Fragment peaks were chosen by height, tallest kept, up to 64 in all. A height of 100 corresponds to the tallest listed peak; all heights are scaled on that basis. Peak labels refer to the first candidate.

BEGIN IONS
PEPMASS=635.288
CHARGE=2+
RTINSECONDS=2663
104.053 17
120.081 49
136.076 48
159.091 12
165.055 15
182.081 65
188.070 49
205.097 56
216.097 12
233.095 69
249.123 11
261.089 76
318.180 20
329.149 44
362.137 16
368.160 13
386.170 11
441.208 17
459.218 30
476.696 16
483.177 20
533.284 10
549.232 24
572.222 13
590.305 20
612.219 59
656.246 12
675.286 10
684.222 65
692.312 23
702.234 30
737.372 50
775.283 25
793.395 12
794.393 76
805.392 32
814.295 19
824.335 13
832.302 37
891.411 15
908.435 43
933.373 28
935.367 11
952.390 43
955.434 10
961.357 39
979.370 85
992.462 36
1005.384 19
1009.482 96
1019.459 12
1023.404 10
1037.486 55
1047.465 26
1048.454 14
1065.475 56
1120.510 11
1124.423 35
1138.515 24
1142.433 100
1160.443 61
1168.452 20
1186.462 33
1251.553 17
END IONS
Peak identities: 205.097 = y1+ +W, 318.180 = y2+ +L, 737.372 = y6+, 794.393 = y7+ +G, 908.435 = y8+ +N, 1009.482 = y9+ +T, 1138.515 = y10+ +E, 261.089 = b2+ +ME, 362.137 = b3+ +T, 824.335 = b8+, 952.390 = b9+ +Q, 476.696 = b9++, 1065.475 = b10+ +L, 891.411 = y8-NH3+, 992.462 = y9-NH3+, 1120.510 = y10-H2O+, 935.367 = b9-NH3+, 1047.465 = b10-H2O+, 1048.454 = b10-NH3+, 233.095 = a2+, 1037.486 = a10+, 533.284 = internal-PGHQL, 104.053 = imm(M), 159.091 = imm(W)
Matches:
1. METNGPGHQLW (0.99)
Monoisotopic mass: 1268.5608 Da
Share of listed intensity explained: 41%
Neutral mass: 1268.561 Da

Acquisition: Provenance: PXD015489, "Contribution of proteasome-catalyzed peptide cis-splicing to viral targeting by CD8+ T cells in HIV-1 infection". Sample origin: Homo sapiens. Sample conditions: strain: C8166; material: T cell line cells; treatment: HIV-1 IIIB infection; extract: HLA class I-bound peptides (W6/32 immunoprecipitation). The analysis was done without digesting the sample with a protease. Measured on Orbitrap Fusion Lumos.